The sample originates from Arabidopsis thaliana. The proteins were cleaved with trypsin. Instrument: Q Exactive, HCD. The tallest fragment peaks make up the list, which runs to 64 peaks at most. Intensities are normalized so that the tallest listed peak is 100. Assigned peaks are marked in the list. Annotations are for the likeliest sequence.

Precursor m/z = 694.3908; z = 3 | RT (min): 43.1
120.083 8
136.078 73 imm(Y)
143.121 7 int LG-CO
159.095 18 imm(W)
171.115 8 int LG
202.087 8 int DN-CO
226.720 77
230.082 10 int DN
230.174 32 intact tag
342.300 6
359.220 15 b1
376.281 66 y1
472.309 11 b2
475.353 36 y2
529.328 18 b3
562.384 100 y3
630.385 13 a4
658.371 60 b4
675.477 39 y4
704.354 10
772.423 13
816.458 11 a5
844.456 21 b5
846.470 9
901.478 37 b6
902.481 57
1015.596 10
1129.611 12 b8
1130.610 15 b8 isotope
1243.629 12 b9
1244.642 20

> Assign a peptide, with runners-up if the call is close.
(+229.16)-ELGEWGLDNYLSVK(+229.16) 99%

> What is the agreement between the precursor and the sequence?
Theoretical m/z 694.3822; mass error +12.4 ppm.

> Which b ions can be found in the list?
b1, b2, b3, b4, b5, b6, b8 and b9.